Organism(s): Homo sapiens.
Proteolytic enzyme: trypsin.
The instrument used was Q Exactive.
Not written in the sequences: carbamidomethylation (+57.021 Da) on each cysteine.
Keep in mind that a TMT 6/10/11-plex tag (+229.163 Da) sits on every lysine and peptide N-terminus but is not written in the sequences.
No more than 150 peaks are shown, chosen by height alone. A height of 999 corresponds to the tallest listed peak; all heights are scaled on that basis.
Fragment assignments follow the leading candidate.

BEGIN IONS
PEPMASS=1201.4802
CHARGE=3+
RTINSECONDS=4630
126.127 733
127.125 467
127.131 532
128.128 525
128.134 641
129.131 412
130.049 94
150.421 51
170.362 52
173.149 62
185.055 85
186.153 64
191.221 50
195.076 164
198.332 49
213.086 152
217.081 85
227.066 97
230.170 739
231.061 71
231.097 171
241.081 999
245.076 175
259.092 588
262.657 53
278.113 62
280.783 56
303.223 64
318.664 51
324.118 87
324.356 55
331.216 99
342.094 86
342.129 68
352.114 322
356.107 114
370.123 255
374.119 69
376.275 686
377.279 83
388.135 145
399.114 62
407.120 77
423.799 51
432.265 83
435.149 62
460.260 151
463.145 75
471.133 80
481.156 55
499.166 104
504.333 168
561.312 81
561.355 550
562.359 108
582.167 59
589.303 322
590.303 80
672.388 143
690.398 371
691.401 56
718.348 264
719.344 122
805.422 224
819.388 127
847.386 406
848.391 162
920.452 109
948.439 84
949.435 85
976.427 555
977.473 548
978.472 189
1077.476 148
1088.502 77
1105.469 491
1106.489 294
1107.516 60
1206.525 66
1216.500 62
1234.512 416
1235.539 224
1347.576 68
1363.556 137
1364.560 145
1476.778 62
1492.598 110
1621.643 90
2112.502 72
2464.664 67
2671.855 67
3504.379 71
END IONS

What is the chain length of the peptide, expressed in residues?
Residues: 26.

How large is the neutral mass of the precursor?
The m/z less the proton mass (1.00728), all multiplied by 3, is 3601.419 Da.

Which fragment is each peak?
| m/z | ion |
|---|---|
| 376.28 | y_1 +K |
| 504.33 | y_2 +Q |
| 561.36 | y_3 +G |
| 690.40 | y_4 +E |
| 805.42 | y_5 +D |
| 920.45 | y_6 +D |
| 977.47 | y_7 +G |
| 331.22 | b_1 +T |
| 460.26 | b_2 +E |
| 589.30 | b_3 +E |
| 718.35 | b_4 +E |
| 847.39 | b_5 +E |
| 976.43 | b_6 +E |
| 1105.47 | b_7 +E |
| 1234.51 | b_8 +E |
| 1363.56 | b_9 +E |
| 1492.60 | b_10 +E |
| 1621.64 | b_11 +E |
| 672.39 | y_4-H2O |
| 1088.50 | y_8-H2O |
| 1347.58 | y_10-NH3 |
| 1216.50 | b_8-H2O |
| 303.22 | a_1 |
| 432.27 | a_2 |
| 561.31 | a_3 |
| 819.39 | a_5 |
| 948.44 | a_6 |
| 1077.48 | a_7 |
| 1206.53 | a_8 |
| 217.08 | internal ED-CO |
| 227.07 | internal ED-H2O |
| 231.06 | internal DD |
| 231.10 | internal EE-CO |
| 241.08 | internal EE-H2O |
| 245.08 | internal ED |
| 259.09 | internal EE |
| 356.11 | internal EED-H2O |
| 370.12 | internal EEE-H2O |
| 374.12 | internal EED |
| 388.14 | internal EEE |
| 230.17 | tag ion |
| 126.13 | reporter ion |
| 127.13 | reporter ion |
| 127.13 | reporter ion |
| 128.13 | reporter ion |
| 128.13 | reporter ion |
| 129.13 | reporter ion |
| 377.28 | y_1 isotope |
| 562.36 | y_3 isotope |
| 590.30 | b_3 isotope |
| 691.40 | y_4 isotope |
| 848.39 | b_5 isotope |
| 949.44 | a_6 isotope |
| 978.47 | y_7 isotope |
| 1364.56 | b_9 isotope |

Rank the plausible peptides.
TEEEEEEEEEEEEDDEEEEGDDEGQK
Reliability: 99%

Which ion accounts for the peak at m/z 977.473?
At m/z 977.473 the ion is y_7, which denotes the last 7 residues (GDDEGQK), charge 1+.

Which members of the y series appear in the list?
y1, y2, y3, y4, y5, y6 and y7.